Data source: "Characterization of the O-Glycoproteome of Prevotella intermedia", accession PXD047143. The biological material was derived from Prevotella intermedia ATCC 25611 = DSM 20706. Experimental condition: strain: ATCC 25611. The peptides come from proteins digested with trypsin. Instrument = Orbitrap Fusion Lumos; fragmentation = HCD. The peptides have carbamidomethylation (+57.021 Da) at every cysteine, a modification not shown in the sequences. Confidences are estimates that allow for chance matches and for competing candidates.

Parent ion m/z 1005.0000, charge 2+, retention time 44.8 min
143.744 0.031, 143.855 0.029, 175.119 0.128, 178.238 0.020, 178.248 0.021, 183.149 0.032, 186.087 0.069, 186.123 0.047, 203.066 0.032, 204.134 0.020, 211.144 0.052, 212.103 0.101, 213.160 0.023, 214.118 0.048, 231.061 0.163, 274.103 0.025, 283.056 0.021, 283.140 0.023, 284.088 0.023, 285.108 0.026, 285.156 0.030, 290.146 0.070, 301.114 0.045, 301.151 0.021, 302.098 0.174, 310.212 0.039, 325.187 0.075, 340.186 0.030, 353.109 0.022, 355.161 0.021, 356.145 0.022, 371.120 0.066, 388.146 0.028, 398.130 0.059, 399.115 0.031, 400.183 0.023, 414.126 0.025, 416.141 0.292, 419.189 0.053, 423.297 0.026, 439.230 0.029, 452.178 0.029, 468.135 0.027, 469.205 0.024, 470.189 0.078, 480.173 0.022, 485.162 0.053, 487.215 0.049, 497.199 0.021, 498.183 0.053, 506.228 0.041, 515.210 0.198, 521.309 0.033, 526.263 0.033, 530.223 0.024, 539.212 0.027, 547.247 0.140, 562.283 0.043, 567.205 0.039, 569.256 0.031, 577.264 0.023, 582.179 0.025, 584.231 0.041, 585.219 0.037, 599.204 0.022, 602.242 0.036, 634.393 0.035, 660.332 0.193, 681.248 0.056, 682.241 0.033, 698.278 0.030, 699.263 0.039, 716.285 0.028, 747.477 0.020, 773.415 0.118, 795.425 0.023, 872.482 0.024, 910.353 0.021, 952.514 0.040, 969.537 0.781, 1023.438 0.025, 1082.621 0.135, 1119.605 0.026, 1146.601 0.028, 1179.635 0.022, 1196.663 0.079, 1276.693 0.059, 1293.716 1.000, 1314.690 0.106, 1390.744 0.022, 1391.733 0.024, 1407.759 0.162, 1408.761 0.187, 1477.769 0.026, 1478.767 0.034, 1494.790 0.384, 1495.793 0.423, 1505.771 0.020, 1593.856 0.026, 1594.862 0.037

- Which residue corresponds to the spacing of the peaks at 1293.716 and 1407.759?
  A residue mass of 114.043, that of asparagine (N), matches the observed gap of 114.043.

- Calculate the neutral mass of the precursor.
  Computed: 2007.985 Da. Method: (m/z − 1.00728) × 2.

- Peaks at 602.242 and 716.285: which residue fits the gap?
  gap=114.043; residue=asparagine (N); residue mass=114.043

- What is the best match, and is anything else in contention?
  DDANVSNPNLPVIIQEDR
Conf.: 99%
Close rivals: none close

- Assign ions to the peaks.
  175.12 -> y1 | 290.15 -> y2 | 419.19 -> y3 | 547.25 -> y4 | 660.33 -> y5 | 773.42 -> y6 | 872.48 -> y7 | 969.54 -> y8 | 1082.62 -> y9 | 1196.66 -> y10 | 1293.72 -> y11 | 1407.76 -> y12 | 1494.79 -> y13 | 1593.86 -> y14 | 231.06 -> b2 | 302.10 -> b3 | 416.14 -> b4 | 515.21 -> b5 | 602.24 -> b6 | 716.29 -> b7 | 530.22 -> y4-NH3 | 952.51 -> y8-NH3 | 1179.64 -> y10-NH3 | 1276.69 -> y11-NH3 | 1390.74 -> y12-NH3 | 1477.77 -> y13-NH3 | 284.09 -> b3-H2O | 398.13 -> b4-H2O | 399.12 -> b4-NH3 | 497.20 -> b5-H2O | 498.18 -> b5-NH3 | 584.23 -> b6-H2O | 585.22 -> b6-NH3 | 698.28 -> b7-H2O | 699.26 -> b7-NH3 | 910.35 -> b9-NH3 | 1023.44 -> b10-NH3 | 203.07 -> a2 | 274.10 -> a3 | 388.15 -> a4 | 487.22 -> a5 | 183.15 -> int LP-CO | 186.09 -> int AN | 186.12 -> int NV-CO | 211.14 -> int LP | 212.10 -> int NP | 213.16 -> int VI | 214.12 -> int NV | 283.14 -> int NVS-H2O | 285.16 -> int ANV | 301.11 -> int DAN | 301.15 -> int NVS | 310.21 -> int LPV | 325.19 -> int PNL | 400.18 -> int DANV | 423.30 -> int LPVI | 439.23 -> int NPNL | 521.31 -> int PNLPV | 634.39 -> int PNLPVI | 1408.76 -> y12 iso1 | 1478.77 -> y13-NH3 iso1 | 1495.79 -> y13 iso1 | 1594.86 -> y14 iso1